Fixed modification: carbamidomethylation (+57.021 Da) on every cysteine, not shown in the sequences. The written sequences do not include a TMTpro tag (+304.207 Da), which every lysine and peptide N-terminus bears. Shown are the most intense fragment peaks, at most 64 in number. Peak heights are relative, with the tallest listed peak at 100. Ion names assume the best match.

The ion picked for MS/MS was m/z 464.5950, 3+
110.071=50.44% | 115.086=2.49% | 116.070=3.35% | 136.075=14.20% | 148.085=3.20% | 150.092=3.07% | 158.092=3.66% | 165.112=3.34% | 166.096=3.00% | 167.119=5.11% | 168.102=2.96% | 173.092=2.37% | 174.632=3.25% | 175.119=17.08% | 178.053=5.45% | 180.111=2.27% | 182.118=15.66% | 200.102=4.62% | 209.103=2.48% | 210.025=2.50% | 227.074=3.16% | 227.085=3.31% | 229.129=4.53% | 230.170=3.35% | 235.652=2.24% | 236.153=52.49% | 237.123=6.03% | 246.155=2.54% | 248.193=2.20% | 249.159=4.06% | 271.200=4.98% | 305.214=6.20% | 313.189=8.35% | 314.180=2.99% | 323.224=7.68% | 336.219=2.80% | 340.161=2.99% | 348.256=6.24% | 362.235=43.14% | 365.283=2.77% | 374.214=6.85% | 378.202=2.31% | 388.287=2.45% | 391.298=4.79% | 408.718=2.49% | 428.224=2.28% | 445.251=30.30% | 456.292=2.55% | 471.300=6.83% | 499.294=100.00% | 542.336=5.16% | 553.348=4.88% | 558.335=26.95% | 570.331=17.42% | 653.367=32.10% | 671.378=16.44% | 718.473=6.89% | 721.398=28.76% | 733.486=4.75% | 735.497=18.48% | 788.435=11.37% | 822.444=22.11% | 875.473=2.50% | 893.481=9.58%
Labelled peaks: 175.119 [y1+]; 246.155 [y2+]; 374.214 [y3+]; 445.251 [y4+]; 558.335 [y5+]; 721.398 [y6+]; 822.444 [y7+]; 893.481 [y8+]; 362.235 [b1+]; 499.294 [b2+]; 570.331 [b3+]; 671.378 [b4+]; 158.092 [y1-NH3+]; 229.129 [y2-NH3+]; 428.224 [y4-NH3+]; 875.473 [y8-H2O+]; 653.367 [b4-H2O+]; 408.718 [b5-H2O++]; 471.300 [a2+]; 542.336 [a3+]; 173.092 [AT internal]; 200.102 [AQ internal]; 209.103 [HA internal]; 313.189 [LAQ internal]; 378.202 [TYL internal]; 110.071 [immonium H]; 136.075 [immonium Y]; 305.214 [cleaved tag]
ID: GHATYLAQAR 99%
Mods: only the fixed ones; Precursor mass error: -0.7 ppm; Matched intensity: 68%

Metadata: Cleavage enzyme: trypsin. What were the spectra measured on? Orbitrap Exploris 480. The peak lists were processed by MaxQuant, which moves fragments of known charge to their 1+ m/z.